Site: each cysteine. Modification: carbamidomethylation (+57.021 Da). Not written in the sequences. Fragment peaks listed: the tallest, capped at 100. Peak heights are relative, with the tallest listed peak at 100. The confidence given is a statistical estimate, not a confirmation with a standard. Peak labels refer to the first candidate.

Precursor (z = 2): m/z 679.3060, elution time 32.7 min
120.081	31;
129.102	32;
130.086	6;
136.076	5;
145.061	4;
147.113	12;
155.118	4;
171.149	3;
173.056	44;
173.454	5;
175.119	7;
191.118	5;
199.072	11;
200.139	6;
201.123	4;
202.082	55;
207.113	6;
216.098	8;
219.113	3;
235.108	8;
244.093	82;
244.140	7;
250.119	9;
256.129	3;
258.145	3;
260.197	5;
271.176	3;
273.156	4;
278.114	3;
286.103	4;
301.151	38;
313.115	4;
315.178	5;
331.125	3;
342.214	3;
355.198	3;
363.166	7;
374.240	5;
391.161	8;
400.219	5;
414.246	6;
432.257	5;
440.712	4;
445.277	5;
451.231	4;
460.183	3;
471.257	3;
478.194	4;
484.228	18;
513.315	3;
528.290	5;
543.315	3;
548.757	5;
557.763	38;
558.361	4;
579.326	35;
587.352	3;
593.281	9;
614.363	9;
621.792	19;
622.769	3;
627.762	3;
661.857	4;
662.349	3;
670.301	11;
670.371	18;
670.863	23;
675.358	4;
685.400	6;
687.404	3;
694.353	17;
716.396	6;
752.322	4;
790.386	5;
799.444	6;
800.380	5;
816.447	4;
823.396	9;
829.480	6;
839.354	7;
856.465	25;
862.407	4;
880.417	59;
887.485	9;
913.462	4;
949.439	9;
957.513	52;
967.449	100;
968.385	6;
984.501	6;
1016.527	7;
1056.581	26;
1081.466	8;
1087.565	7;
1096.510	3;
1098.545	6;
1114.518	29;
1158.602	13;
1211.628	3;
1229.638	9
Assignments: 120.08 (immonium F); 129.10 (y1-H2O); 130.09 (y1-NH3); 145.06 (a2); 147.11 (y1); 173.06 (b2); 191.12 (internal-AF-CO); 207.11 (internal-FS-CO); 216.10 (a3); 219.11 (internal-AF); 235.11 (internal-FS); 244.09 (b3); 258.15 (y2-H2O); 363.17 (a4); 391.16 (b4); 414.25 (y3-H2O); 432.26 (y3); 440.71 (y7 2+); 460.18 (b5-H2O); 478.19 (b5); 484.23 (y8 2+); 548.76 (y9-H2O 2+); 557.76 (y9 2+); 579.33 (y4); 593.28 (y10 2+); 621.79 (y11 2+); 670.30 (parent-H2O 2+); 694.35 (y5); 823.40 (y6); 862.41 (y7-H2O); 880.42 (y7); 949.44 (y8-H2O); 967.45 (y8); 1096.51 (y9-H2O); 1114.52 (y9)
Suggested sequence: DGAFSGEDFREK (0.99)
Mods: none | Elemental formula: C58H84N16O22 | Theoretical neutral mass: 1356.5946 Da | Precursor mass error: +2.1 ppm | Matched intensity: 55% | Cleavages seen: 10 of 11 | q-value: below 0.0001 | Taxon: Sulfurospirillum multivorans | Order not shown by the fragments: R10-E11

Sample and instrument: Species listed for the study: Sulfurospirillum multivorans and Sulfurospirillum cavolei NBRC 109482. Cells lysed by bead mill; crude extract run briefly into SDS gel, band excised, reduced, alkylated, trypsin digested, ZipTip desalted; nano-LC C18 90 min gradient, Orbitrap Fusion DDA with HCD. Recorded for this sample: material: cells; extract: crude extract, short SDS gel cleanup. Digestion was done with trypsin. The peptide ions were fragmented by HCD; the mass spectrometer was Orbitrap Fusion.